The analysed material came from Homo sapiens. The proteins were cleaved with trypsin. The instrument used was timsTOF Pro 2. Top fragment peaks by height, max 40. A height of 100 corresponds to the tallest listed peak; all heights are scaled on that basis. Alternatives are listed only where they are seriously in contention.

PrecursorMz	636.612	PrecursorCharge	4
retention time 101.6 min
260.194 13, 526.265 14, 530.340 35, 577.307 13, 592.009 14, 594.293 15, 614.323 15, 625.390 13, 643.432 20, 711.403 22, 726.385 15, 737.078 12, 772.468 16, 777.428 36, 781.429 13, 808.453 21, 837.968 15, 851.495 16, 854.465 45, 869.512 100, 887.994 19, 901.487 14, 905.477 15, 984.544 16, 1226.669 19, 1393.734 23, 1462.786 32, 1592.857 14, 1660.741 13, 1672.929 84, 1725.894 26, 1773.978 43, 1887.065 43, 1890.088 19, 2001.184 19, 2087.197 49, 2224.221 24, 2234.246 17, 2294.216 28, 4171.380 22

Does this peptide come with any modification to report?
No.

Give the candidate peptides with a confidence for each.
TINQSLLTPLHVEIDPEIQKVR (prob. 99%)

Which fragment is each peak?
869.512: y_7; 1672.929: y_14; 2087.197: y_18; 854.465: b_8-17; 1773.978: y_15; 1887.065: y_16; 530.340: y_4; 1462.786: y_12; 643.432: y_5; 1226.669: y_10; 984.544: y_8; 851.495: y_7-18; 772.468: y_6; 837.968: b_15^2+; 526.265: b_5-18; 592.009: y_15^3+

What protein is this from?
Keratin, type II cytoskeletal 4 (KRT4, P19013), residues 113 to 134.